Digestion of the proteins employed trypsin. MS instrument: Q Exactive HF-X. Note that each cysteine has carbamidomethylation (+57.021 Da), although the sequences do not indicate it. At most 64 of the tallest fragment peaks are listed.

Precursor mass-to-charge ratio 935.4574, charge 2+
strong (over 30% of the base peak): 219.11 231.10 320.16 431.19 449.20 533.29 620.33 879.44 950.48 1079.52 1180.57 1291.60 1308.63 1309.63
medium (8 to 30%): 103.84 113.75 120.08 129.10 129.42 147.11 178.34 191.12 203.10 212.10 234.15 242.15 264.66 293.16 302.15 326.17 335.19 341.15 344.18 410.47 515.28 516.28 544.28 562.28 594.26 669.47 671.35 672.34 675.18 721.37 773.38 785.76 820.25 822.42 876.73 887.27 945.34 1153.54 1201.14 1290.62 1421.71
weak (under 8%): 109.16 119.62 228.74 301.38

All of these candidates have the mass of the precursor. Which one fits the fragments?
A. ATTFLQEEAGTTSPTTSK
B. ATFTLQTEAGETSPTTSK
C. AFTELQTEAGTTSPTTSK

Choice C (AFTELQTEAGTTSPTTSK).

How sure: 0.99
Matched peaks: 120.08 imm(F), 129.10 y(1)-18, 147.11 y(1), 191.12 a(2), 203.10 int. TT, 219.11 b(2), 231.10 int. TE, 234.15 y(2), 242.15 int. LQ, 302.15 b(3)-18, 320.16 b(3), 326.17 int. TEL-18, 335.19 y(3), 344.18 int. TEL, 431.19 b(4)-18, 449.20 b(4), 515.28 y(5)-18, 533.29 y(5), 544.28 b(5)-18, 562.28 b(5), 620.33 y(6), 672.34 b(6)-18, 721.37 y(7), 773.38 b(7)-18, 822.42 y(8), 879.44 y(9), 950.48 y(10), 1079.52 y(11), 1180.57 y(12), 1290.62 y(13)-18, 1291.60 y(13)-17, 1308.63 y(13), 1309.63 y(13) iso1, 1421.71 y(14)